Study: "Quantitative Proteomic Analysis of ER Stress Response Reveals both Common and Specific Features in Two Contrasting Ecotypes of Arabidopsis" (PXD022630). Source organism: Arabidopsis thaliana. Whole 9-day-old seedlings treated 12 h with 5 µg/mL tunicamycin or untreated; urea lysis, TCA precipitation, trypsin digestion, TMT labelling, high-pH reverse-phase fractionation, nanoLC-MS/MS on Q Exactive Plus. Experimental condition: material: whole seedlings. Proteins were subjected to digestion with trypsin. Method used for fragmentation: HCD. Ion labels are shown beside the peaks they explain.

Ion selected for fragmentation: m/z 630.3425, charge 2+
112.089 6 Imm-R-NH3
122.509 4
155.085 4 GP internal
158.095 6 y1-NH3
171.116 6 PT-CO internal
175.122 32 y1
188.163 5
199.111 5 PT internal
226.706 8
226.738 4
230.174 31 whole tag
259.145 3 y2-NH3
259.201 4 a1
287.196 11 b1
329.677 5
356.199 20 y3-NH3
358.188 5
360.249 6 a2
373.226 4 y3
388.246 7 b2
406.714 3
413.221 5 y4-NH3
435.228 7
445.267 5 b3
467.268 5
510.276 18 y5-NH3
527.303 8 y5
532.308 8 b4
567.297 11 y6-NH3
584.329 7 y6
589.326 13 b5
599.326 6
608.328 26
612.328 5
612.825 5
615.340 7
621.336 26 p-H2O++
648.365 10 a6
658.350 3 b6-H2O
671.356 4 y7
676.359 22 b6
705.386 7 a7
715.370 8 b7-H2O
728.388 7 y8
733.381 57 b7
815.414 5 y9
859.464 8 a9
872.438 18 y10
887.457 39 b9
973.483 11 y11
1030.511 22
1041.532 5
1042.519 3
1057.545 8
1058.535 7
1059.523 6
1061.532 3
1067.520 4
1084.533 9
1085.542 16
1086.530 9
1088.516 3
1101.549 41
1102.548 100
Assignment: [+229.1629]-GTGSGSGPGPTR
Probability correct: 0.99
Molecular formula: C48[13C]4H87N16[15N]O19
Bonds covered: 9 of 11
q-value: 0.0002